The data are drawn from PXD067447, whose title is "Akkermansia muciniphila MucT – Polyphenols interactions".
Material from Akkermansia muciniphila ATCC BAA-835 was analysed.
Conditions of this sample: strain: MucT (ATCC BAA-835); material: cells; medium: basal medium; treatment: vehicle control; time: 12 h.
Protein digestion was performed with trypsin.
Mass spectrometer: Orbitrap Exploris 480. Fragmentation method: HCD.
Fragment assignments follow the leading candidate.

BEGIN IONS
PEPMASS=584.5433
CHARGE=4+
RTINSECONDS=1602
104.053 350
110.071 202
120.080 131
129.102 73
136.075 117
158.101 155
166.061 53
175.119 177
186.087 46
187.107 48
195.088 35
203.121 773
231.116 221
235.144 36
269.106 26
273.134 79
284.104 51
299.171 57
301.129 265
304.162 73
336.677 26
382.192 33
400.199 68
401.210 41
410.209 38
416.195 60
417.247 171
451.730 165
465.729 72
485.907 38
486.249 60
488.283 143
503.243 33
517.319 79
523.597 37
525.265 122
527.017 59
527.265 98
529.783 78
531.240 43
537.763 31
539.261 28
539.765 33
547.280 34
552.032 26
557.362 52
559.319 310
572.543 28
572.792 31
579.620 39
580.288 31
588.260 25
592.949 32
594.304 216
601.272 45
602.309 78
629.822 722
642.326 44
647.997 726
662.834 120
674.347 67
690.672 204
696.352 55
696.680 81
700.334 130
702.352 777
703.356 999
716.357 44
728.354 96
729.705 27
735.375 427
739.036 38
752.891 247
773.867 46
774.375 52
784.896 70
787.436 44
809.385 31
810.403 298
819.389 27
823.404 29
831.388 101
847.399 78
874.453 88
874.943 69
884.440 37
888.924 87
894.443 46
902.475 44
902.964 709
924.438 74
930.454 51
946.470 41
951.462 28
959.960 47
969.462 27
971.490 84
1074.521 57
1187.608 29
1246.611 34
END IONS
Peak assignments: 175.119 [y_1], 304.162 [y_2], 417.247 [y_3], 488.283 [y_4], 559.319 [y_5], 674.347 [y_6], 787.436 [y_7], 451.730 [y_8++], 529.783 [y_9++], 1187.608 [y_10], 594.304 [y_10++], 629.822 [y_11++], 703.356 [y_12++], 752.891 [y_13++], 810.403 [y_14++], 874.453 [y_15++], 902.964 [y_16++], 602.309 [y_16+++], 971.490 [y_17++], 647.997 [y_17+++], 486.249 [y_17++++], 702.352 [y_18+++], 527.017 [y_18++++], 735.375 [y_19+++], 231.116 [b_2], 531.240 [b_4], 588.260 [b_5], 716.357 [b_6], 831.388 [b_7], 416.195 [b_7++], 930.454 [b_8], 465.729 [b_8++], 539.261 [b_9++], 888.924 [b_15++], 592.949 [b_15+++], 924.438 [b_16++], 959.960 [b_17++], 884.440 [y_8-H2O], 894.443 [y_16-NH3++], 203.121 [a_2], 503.243 [a_4], 580.288 [prec-NH3++++], 195.088 [internal HG], 273.134 [internal YH-CO], 301.129 [internal YH], 400.199 [internal VYH], 104.053 [Imm-M], 110.071 [Imm-H], 120.080 [Imm-F], 136.075 [Imm-Y], 527.265 [y_18++++ isotope], 539.765 [b_9++ isotope]
Sequences that fit:
1. MVYHGKDVFAERDLDAALER, 99%
Formula: C102H159N29O32S | Theoretical neutral mass: 2334.1427 Da | Mass error: +0.6 ppm | Backbone bonds with an ion: 19 of 19 | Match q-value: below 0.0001 | From protein: PUA domain containing protein (Amuc_1818, B2UN25) | Position in protein: 105-124 | Organism: Akkermansia muciniphila